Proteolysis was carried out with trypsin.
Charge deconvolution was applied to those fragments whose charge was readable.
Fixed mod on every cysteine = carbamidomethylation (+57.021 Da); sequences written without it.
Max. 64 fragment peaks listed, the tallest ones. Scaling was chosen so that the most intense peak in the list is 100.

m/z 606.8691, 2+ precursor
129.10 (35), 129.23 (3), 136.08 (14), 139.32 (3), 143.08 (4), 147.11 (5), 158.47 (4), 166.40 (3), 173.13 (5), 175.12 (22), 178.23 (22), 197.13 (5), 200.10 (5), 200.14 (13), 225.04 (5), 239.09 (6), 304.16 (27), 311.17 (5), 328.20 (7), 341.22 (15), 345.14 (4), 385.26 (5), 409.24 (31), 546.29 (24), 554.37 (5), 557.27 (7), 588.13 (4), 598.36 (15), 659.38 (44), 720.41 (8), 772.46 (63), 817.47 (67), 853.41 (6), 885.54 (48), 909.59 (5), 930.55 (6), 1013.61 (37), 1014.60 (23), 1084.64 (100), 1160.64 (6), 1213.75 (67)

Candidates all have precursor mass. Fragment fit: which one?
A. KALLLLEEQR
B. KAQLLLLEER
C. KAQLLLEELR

Choose B, KAQLLLLEER. Per candidate, the matched b and y ions number 4 for A, 12 for B and 10 for C.

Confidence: confident, 99%
Interpreted peaks: y1 = 175.12; y2 = 304.16; y4 = 546.29; y5 = 659.38; y6 = 772.46; y7 = 885.54; y8 = 1013.61; y9 = 1084.64; b2 = 200.14; b3 = 328.20; b5 = 554.37; b8 = 909.59; b3-17 = 311.17; prec-17^2 = 598.36; AQ internal = 200.10